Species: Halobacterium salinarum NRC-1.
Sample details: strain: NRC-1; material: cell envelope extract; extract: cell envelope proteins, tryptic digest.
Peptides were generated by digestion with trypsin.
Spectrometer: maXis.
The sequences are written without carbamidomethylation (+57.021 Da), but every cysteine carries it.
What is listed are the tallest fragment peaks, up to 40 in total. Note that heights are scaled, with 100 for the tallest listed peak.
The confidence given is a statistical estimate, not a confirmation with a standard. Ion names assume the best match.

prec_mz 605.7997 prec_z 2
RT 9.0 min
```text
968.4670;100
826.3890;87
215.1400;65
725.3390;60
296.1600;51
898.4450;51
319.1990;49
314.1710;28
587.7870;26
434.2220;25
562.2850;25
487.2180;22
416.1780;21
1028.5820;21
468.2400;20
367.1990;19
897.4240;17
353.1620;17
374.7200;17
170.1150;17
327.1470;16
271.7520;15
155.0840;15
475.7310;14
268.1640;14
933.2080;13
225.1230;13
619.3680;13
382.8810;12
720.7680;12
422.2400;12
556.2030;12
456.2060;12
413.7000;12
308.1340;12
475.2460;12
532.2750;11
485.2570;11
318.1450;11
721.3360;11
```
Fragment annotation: {"a2": 215.14, "b2-H2O": 225.12, "b3-H2O": 296.16, "b3": 314.17, "y3": 319.20, "b4-H2O": 367.20, "y7²⁺": 413.70, "QDTA internal": 416.18, "y4": 434.22, "b5-H2O": 468.24, "y9-H2O²⁺": 475.73, "y10-H2O²⁺": 532.28, "y5": 562.29, "y6": 725.34, "y7": 826.39, "y8": 897.42, "y9": 968.47}
Call: ELAATYQDTAK
Confidence: 99%
Also possible: none found
Molecular formula: C52H83N13O20
Calculated monoisotopic mass: 1209.5877 Da
Error: -2.4 ppm
From protein: Sensory rhodopsin I transducer (htr1, P0DMI3)
Precursor neutral mass: 1209.585 Da